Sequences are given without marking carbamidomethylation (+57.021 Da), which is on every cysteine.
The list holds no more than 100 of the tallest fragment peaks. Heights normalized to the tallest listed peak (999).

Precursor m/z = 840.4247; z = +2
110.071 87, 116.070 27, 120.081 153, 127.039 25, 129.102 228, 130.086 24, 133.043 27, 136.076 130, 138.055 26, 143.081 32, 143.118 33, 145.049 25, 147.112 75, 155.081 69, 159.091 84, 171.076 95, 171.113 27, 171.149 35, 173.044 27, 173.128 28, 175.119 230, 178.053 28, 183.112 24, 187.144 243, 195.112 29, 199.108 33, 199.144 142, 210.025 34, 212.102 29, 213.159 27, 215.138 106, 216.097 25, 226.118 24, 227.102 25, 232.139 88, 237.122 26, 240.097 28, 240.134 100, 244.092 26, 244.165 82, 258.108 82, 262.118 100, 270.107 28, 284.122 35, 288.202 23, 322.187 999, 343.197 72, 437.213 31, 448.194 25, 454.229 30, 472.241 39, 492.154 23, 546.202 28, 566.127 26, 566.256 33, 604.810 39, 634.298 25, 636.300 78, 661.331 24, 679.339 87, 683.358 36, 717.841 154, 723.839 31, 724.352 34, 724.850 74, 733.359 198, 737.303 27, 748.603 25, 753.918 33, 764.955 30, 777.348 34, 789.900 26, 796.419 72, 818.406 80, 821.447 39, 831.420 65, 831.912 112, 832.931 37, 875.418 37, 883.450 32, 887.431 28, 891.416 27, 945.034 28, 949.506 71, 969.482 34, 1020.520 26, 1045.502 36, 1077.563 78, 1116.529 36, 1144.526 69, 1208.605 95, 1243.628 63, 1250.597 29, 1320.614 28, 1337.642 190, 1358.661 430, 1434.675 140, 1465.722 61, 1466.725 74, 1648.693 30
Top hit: TIQEMQQK[+14.0157]LEDFR
Certainty: probable, 90%
Modifications: methylation on K8
Chemical formula: C72H118N20O24S
Theoretical neutral mass: 1678.8349 Da
Protein match: Alpha-actinin-4 (ACTN4, O43707)
Position in protein: 324-336
Order not shown by the fragments: none
Fragment matches: 175.119 (y1+), 322.187 (y2+), 437.213 (y3+), 566.256 (y4+), 679.339 (y5+), 821.447 (y6+), 949.506 (y7+), 1077.563 (y8+), 1208.605 (y9+), 604.810 (y9++), 1337.642 (y10+), 1465.722 (y11+), 733.359 (y11++), 789.900 (y12++), 215.138 (b2+), 343.197 (b3+), 472.241 (b4+), 1243.628 (b10+), 1358.661 (b11+), 661.331 (y5-H2O+), 1320.614 (y10-NH3+), 724.352 (y11-H2O++), 724.850 (y11-NH3++), 454.229 (b4-H2O+), 187.144 (a2+), 831.420 (precursor-H2O++), 831.912 (precursor-NH3++), 240.097 (int. QE-H2O), 258.108 (int. QE), 120.081 (immonium F), 1466.725 (y11+ isotope)

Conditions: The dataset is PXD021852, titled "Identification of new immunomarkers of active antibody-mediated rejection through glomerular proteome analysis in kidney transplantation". Organism of origin: Homo sapiens. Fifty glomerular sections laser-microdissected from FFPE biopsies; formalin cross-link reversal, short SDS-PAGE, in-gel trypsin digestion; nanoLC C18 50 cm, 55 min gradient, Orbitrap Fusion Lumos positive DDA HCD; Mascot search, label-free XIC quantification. Conditions of this sample: material: laser-microdissected glomeruli from FFPE kidney allograft biopsy. Protease used: trypsin. What were the spectra measured on? Orbitrap Fusion Lumos.